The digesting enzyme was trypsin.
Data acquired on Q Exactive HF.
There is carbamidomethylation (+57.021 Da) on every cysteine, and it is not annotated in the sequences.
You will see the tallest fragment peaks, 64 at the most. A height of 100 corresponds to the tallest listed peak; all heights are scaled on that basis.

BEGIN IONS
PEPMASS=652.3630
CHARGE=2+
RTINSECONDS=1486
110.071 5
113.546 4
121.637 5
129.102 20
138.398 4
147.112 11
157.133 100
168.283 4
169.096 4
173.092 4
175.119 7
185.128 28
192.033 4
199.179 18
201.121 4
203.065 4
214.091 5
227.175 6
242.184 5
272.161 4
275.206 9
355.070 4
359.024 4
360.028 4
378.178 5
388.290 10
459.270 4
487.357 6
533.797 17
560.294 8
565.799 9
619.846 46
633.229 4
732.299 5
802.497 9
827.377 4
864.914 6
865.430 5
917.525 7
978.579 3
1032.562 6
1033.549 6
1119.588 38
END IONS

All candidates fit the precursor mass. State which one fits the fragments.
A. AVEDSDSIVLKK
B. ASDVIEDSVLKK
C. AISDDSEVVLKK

AISDDSEVVLKK (C). b and y ion matches: 5 for A, 4 for B and 12 for C.

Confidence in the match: secure, 99%
What each peak is:
y1 +K 147.112
y2 +K 275.206
y3 +L 388.290
y4 +V 487.357
y7 +SEV 802.497
y8 +D 917.525
y8^2 459.270
y9 +D 1032.562
y10 +S 1119.588
y10^2 560.294
b2 +AI 185.128
b3 +S 272.161
y1-18 129.102
a2 157.133
int. IS 201.121
int. SD 203.065
int. LK 242.184